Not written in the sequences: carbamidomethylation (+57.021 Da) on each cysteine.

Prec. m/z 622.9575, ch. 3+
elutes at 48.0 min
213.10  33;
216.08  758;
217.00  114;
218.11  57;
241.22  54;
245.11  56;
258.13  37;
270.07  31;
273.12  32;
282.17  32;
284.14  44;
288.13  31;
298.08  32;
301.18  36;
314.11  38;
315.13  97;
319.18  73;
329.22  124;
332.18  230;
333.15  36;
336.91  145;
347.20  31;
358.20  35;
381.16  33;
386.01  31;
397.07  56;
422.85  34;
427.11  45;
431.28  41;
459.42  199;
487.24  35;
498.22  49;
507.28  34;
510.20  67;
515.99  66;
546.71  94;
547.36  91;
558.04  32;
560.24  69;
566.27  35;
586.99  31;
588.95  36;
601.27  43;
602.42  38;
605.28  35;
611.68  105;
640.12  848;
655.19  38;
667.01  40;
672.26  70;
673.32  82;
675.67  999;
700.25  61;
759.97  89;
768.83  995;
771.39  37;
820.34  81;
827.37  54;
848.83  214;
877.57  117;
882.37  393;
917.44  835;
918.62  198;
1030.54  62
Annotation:
273.12 y2-NH3
314.11 b3-H2O
315.13 b3-NH3
332.18 b3
336.91 y5²⁺
546.71 y9²⁺
611.68 y10²⁺
640.12 y11²⁺
675.67 y12²⁺
768.83 y13²⁺
848.83 y14²⁺
Peptide call: NGCWAGETFGDLLRDR
Reliability: 0.99
Mods: only the fixed ones | Calculated mass: 1865.8479 Da | Error: +1.5 ppm | Matched intensity: 44% | Protein match: 2,3-dihydroxybenzoate-AMP ligase (dhbE, P40871)

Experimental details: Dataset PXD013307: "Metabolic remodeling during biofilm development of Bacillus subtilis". Taxon: Bacillus subtilis subsp. subtilis NCIB 3610 = ATCC 6051 = DSM 10. Experimental condition: strain: NCIB 3610; material: pellicle biofilm cells; time: 32 h. Proteolysis was carried out with trypsin. MS2 fragmentation method: HCD. Fragments were measured at unit resolution, so match them within 0.5 m/z.